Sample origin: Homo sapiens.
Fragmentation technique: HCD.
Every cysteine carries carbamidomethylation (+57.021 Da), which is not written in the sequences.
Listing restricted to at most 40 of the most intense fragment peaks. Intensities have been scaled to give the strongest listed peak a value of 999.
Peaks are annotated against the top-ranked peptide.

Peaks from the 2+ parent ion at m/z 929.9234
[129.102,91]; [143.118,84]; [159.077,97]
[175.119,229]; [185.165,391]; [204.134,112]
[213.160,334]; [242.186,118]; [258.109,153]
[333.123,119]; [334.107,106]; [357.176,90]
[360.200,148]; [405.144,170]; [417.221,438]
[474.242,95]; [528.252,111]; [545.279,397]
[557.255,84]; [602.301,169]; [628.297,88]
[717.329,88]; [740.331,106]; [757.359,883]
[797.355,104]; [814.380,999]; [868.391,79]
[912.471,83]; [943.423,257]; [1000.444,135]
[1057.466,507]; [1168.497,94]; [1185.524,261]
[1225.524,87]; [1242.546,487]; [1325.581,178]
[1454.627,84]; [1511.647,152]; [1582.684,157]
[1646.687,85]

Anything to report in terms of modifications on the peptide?
Yes, namely oxidation on M6.

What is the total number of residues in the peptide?
A total of 18 residues.

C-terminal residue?
G, that is, glycine.

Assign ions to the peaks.
360.20,y3+ +QRG
417.22,y4+ +G
474.24,y5+ +G
602.30,y6+ +Q
717.33,y7+ +D
814.38,y8+ +P
943.42,y9+ +E
1057.47,y10+ +N
1185.52,y11+ +Q
1242.55,y12+ +G
1646.69,y16+
213.16,b2+ +LV
797.36,y8-NH3+
1168.50,y11-NH3+
1225.52,y12-NH3+
1325.58,y13-CH4SO+
1454.63,y14-CH4SO+
1511.65,y15-CH4SO+
1582.68,y16-CH4SO+
185.17,a2+
258.11,internal AGE
333.12,internal M[Oxidation]GQ
334.11,internal GEM[Oxidation]
357.18,internal VAGE
405.14,internal AGEM[Oxidation]

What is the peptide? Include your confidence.
LVAGEM[Oxidation]GQNEPDQGGQRG 99%

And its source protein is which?
3-hydroxyacyl-CoA dehydrogenase type-2 (HSD17B10, Q99714), residues 131 to 148.